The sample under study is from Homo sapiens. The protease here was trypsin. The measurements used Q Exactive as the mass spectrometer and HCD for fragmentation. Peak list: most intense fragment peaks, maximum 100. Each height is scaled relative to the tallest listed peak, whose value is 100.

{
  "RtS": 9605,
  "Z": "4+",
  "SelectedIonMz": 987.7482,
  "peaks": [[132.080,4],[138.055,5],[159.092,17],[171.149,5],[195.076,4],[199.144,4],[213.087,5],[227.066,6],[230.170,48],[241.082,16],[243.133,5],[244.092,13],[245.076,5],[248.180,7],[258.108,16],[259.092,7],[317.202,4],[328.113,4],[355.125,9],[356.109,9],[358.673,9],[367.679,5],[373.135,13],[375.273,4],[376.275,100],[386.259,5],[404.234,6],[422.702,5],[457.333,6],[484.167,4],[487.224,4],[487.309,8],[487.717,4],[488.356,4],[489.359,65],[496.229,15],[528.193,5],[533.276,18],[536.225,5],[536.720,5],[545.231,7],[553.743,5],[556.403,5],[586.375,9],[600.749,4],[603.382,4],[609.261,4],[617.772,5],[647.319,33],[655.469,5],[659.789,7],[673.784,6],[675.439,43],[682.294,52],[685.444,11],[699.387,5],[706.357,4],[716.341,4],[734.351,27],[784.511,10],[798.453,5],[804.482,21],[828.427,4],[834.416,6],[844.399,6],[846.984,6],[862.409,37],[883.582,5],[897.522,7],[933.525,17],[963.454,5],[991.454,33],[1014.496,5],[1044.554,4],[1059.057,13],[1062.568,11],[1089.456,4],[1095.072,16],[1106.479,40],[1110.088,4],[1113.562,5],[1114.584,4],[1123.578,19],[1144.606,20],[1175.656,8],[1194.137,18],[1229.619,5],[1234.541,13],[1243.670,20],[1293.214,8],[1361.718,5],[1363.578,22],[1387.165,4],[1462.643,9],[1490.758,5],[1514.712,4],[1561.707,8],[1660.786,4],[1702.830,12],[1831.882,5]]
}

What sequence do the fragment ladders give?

The 4+ precursor at m/z 987.7482 corresponds to a neutral mass of 3946.964 Da.

y series, reading in from the C-terminus, initial value water plus a proton (19.018):
y1 376.275: +357.257 = K(+229.16)
y2 489.359: +113.084 = L/I
y3 675.439: +186.080 = W
y4 804.482: +129.043 = E
y5 933.525: +129.043 = E
y6 1062.568: +129.043 = E
y7 1175.656: +113.088 = L/I
y? 1361.718: +186.062 = possibly W, or A + D, or E + G (order not shown)
y? 1490.758: +129.040 = E
y? 1702.830: +212.072 = possibly D + P (order not shown)
y? 1831.882: +129.052 = E
The whole peptide (MH+) lies 2116.09 above the last y ion, matching an unassigned stretch

b ladder, starting at 1.007 for a proton, read from the N-terminus:
b1 317.202: +316.195 = S with the terminal +229.16
b2 404.234: +87.032 = S
b3 533.276: +129.042 = E
b4 647.319: +114.043 = N
b5 734.351: +87.032 = S
b6 862.409: +128.058 = Q
b7 991.454: +129.045 = E
b8 1106.479: +115.025 = D
b9 1234.541: +128.062 = Q
b10 1363.578: +129.037 = E
b11 1462.643: +99.065 = V
b12 1561.707: +99.064 = V
b13 1660.786: +99.079 = V

b 1660.786 plus y 1831.882 differs from the neutral mass plus two protons by 456.31 = possibly K(+229.16) + V (order not shown)

Result: [TMT6plex]-SSENSQEDQEVVV<456.31>E<212.072>E<186.062>LEEEWLK[TMT6plex], incomplete where a mass is shown. L = Leu or Ile.

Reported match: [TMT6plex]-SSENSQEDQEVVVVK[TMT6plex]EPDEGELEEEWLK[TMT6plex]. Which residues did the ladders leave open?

VK[TMT6plex] accounts for the 456.31 gap (calc. 456.326).
PD accounts for the 212.072 gap (calc. 212.080).
GE accounts for the 186.062 gap (calc. 186.064).
Peptide mass: 3946.978 Da (calculated).

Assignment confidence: firm, 99%
What each peak is: 159.092 W immonium, 171.149 internal-VV-CO, 199.144 internal-VV, 213.087 internal-PD, 227.066 internal-ED-H2O, 230.170 tag ion, 241.082 internal-EE-H2O, 243.133 internal-EL, 244.092 internal-EN, 245.076 internal-ED, 258.108 internal-QE, 259.092 internal-EE, 317.202 b1, 355.125 internal-QED-H2O, 373.135 internal-QED, 376.275 y1, 404.234 b2, 457.333 internal-VK[TMT6plex], 487.309 internal-K[TMT6plex]E, 489.359 y2, 528.193 internal-PDEGE, 533.276 b3, 556.403 internal-VVK[TMT6plex], 586.375 internal-VK[TMT6plex]E, 647.319 b4, 655.469 internal-VVVK[TMT6plex], 675.439 y3, 685.444 internal-VVK[TMT6plex]E, 699.387 internal-K[TMT6plex]EPD, 706.357 a5, 716.341 b5-H2O, 734.351 b5, 804.482 y4, 834.416 a6, 844.399 b6-H2O, 862.409 b6, 933.525 y5, 963.454 a7, 991.454 b7, 1044.554 y6-H2O, 1059.057 b15^2+, 1062.568 y6, 1089.456 b8-NH3, 1095.072 y14^2+, 1106.479 b8, 1114.584 b16-H2O^2+, 1123.578 b16^2+, 1144.606 y15^2+, 1175.656 y7, 1194.137 y16^2+, 1229.619 b18^2+, 1234.541 b9, 1243.670 y17^2+, 1293.214 y18^2+, 1361.718 y9, 1363.578 b10, 1387.165 b21^2+, 1462.643 b11, 1490.758 y10, 1561.707 b12, 1660.786 b13, 1702.830 y12, 1831.882 y13